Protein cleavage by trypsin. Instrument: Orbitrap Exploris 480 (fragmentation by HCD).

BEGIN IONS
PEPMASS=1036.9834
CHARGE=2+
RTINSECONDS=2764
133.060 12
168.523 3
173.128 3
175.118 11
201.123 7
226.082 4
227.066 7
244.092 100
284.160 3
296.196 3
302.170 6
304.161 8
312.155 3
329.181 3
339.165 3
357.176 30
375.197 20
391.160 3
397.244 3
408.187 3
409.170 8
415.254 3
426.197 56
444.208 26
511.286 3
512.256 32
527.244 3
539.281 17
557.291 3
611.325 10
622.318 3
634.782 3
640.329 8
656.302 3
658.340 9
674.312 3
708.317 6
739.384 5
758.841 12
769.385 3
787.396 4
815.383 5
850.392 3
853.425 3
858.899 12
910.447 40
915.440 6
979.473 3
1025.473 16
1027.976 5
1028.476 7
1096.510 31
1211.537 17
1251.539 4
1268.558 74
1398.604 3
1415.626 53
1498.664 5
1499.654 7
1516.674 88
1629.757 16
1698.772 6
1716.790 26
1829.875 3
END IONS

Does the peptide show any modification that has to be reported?
Modifications to report: none.

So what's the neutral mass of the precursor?
Mass (neutral) 2071.952 Da, computed as (m/z − 1.00728) × 2.

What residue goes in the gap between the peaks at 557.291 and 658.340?
The distance between the peaks is 101.049, which fits the residue mass of threonine (T), 101.048.

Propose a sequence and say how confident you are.
DQISITFGDADGNQVHAER, almost certain, 99%

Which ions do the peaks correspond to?
175.118: y1; 304.161: y2; 375.197: y3; 512.256: y4; 611.325: y5; 739.384: y6; 853.425: y7; 910.447: y8; 1025.473: y9; 1096.510: y10; 1211.537: y11; 1268.558: y12; 634.782: y12^2; 1415.626: y13; 708.317: y13^2; 1516.674: y14; 758.841: y14^2; 1629.757: y15; 815.383: y15^2; 1716.790: y16; 858.899: y16^2; 1829.875: y17; 915.440: y17^2; 979.473: y18^2; 244.092: b2; 357.176: b3; 444.208: b4; 557.291: b5; 658.340: b6; 1698.772: b16; 1251.539: y12-NH3; 1398.604: y13-NH3; 1498.664: y14-H2O; 1499.654: y14-NH3; 850.392: y16-NH3^2; 226.082: b2-H2O; 227.066: b2-NH3; 339.165: b3-H2O; 426.197: b4-H2O; 539.281: b5-H2O; 640.329: b6-H2O; 787.396: b7-H2O; 329.181: a3; 1027.976: precursor-H2O^2; 1028.476: precursor-NH3^2; 173.128: internal-IS-CO; 201.123: internal-IS; 284.160: internal-SIT-H2O; 302.170: internal-SIT; 391.160: internal-FGDA; 415.254: internal-ISIT

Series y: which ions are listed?
y1, y2, y3, y4, y5, y6, y7, y8, y9, y10, y11, y12, y13, y14, y15, y16, y17 and y18.

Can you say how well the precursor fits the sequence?
Calculation gives m/z 1036.9852, hence an error of -1.8 ppm.

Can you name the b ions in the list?
b2, b3, b4, b5, b6 and b16.